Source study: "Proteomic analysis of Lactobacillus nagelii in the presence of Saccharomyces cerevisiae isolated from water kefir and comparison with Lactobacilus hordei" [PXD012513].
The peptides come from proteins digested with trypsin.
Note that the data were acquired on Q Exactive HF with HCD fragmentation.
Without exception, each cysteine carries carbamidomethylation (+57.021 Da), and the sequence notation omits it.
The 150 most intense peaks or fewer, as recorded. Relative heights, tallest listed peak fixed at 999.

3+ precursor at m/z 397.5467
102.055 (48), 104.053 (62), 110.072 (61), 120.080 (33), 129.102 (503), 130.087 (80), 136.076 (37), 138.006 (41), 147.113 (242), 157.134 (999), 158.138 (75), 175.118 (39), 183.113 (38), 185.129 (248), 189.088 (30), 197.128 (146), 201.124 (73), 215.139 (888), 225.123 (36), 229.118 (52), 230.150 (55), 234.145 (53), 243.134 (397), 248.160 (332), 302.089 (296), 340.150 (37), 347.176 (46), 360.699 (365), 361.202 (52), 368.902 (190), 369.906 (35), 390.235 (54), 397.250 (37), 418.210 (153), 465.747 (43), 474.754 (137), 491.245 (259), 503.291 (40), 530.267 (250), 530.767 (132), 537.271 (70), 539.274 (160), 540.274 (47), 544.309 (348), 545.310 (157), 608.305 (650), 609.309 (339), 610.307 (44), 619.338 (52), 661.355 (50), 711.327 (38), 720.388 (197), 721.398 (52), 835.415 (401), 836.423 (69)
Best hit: IEIDTKNETK
Certainty: very strong, 99%
Modifications: none
Elemental formula: C50H87N13O20
Theoretical neutral mass: 1189.6190 Da
Share of listed intensity explained: 54%
Cleavages seen: 8 of 9
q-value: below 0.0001
From protein: Urocanate reductase (BSQ49_01200, A0A3Q8CL48)
Assigned peaks: 102.055 [imm E]; 129.102 [y1-H2O]; 130.087 [y1-NH3]; 147.113 [y1]; 201.124 [int. ID-CO]; 215.139 [a2]; 225.123 [b2-H2O]; 229.118 [int. ID]; 230.150 [y2-H2O]; 243.134 [b2]; 248.160 [y2]; 360.699 [y6^2]; 361.202 [y6^2 M+1]; 418.210 [y7^2]; 465.747 [y8-H2O^2]; 474.754 [y8^2]; 491.245 [y4]; 530.267 [y9-H2O^2]; 530.767 [y9-H2O^2 M+1]; 539.274 [y9^2]; 619.338 [y5]; 720.388 [y6]; 721.398 [y6 M+1]; 835.415 [y7]; 836.423 [y7 M+1]